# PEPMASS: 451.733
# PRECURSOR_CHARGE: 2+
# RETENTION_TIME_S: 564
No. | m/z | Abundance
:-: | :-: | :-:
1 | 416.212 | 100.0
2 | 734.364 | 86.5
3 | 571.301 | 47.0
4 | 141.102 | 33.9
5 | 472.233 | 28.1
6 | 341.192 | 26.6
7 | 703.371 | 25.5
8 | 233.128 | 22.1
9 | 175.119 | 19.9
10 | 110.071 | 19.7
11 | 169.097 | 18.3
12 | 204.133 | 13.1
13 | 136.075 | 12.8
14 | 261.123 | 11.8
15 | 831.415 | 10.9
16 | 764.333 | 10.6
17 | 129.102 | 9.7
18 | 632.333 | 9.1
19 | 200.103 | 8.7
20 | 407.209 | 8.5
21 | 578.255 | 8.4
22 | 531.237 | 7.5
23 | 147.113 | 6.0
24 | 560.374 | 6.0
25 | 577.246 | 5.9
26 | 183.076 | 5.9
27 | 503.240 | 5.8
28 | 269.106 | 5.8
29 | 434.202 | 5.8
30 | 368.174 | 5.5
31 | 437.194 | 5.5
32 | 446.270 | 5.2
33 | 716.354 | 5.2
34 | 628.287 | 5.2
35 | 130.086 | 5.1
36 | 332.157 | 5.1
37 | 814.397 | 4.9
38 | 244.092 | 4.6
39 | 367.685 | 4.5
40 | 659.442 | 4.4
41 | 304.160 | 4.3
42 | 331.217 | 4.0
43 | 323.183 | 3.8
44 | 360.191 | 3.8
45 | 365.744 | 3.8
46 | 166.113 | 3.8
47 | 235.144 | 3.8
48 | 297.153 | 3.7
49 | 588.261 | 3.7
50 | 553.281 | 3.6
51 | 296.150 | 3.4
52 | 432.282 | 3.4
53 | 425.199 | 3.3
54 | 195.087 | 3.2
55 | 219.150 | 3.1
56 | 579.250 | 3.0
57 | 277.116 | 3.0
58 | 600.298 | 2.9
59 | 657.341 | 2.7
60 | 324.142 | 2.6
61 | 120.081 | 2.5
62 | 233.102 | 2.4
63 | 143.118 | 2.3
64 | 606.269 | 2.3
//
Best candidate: APYVMHGK
Confidence: 99%
Modifications: none | Elemental formula: C41H63N11O10S | Calculated mass: 901.4480 Da | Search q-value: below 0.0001 | Protein match: Anthranilate phosphoribosyltransferase (trpD, B2ULG6) | Position in protein: 97-104 | Taxon: Akkermansia muciniphila | Neutral mass: 901.451 Da | Residues whose order the peaks leave open: none
Ions assigned: 147.113 (y1); 204.133 (y2); 341.192 (y3); 472.233 (y4); 571.301 (y5); 734.364 (y6); 367.685 (y6++); 831.415 (y7); 416.212 (y7++); 169.097 (b2); 332.157 (b3); 129.102 (y1-H2O); 130.086 (y1-NH3); 323.183 (y3-H2O); 814.397 (y7-NH3); 141.102 (a2); 195.087 (int(HG)); 233.128 (int(PY-CO)); 261.123 (int(PY)); 269.106 (int(MH)); 360.191 (int(PYV)); 368.174 (int(VMH)); 425.199 (int(VMHG)); 531.237 (int(YVMH)); 628.287 (int(PYVMH)); 110.071 (imm(H)); 136.075 (imm(Y))
Probably co-isolated: GDAVKVSVK [z=2] - 244.092 (b3); 432.282 (y4); 560.374 (y5); 659.442 (y6)

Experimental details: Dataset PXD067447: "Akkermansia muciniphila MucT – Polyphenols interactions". The sample was sourced from Akkermansia muciniphila ATCC BAA-835. Conditions of this sample: strain: MucT (ATCC BAA-835); material: cells; medium: basal medium; treatment: vehicle control; time: 21 h. Protein digestion was performed with trypsin. Instrument used: Orbitrap Exploris 480. Fragmentation used: HCD.